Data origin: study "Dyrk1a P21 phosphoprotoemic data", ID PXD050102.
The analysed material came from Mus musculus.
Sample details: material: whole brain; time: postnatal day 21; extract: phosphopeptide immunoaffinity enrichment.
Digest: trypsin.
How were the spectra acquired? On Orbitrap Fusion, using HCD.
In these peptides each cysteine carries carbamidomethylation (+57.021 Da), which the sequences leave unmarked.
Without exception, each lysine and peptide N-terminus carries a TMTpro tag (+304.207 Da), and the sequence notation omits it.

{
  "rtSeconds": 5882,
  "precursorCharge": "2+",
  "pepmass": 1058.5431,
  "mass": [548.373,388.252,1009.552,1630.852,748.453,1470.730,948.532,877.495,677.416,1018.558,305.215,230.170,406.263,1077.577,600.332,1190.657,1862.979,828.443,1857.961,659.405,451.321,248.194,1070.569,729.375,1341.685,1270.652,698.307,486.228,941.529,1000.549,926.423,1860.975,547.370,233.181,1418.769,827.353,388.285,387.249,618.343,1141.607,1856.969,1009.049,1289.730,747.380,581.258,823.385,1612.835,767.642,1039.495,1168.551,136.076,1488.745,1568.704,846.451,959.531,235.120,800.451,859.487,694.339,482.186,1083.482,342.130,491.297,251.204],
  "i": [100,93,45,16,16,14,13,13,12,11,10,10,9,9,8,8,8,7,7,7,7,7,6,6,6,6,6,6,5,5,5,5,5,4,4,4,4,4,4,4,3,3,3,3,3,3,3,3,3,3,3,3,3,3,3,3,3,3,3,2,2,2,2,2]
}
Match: T[+79.9663]PDEVLEAEAEPK, probability 0.99
Monoisotopic mass: 2115.0634 Da | Error: +3.9 ppm | Share of listed intensity explained: 62% | Bonds covered: 11 of 12 | Organism: Mus musculus | Precursor neutral mass: 2115.072 Da | Order not fixed by the main ion series: P2-D3
Annotation: 305.215: intact tag | 342.130: int. PDE | 451.321: y1+ | 486.228: b1+ | 548.373: y2+ | 600.332: b3-H3PO4+ | 659.405: y3-H2O+ | 677.416: y3+ | 698.307: b3+ | 729.375: b4-H3PO4+ | 748.453: y4+ | 827.353: b4+ | 828.443: b5-H3PO4+ | 859.487: y5-H2O+ | 877.495: y5+ | 926.423: b5+ | 941.529: b6-H3PO4+ | 948.532: y6+ | 1009.552: parent-H3PO4++ | 1039.495: b6+ | 1070.569: b7-H3PO4+ | 1077.577: y7+ | 1141.607: b8-H3PO4+ | 1168.551: b7+ | 1190.657: y8+ | 1270.652: b9-H3PO4+ | 1289.730: y9+ | 1341.685: b10-H3PO4+ | 1418.769: y10+ | 1470.730: b11-H3PO4+ | 1568.704: b11+ | 1612.835: y12-H2O+ | 1630.852: y12+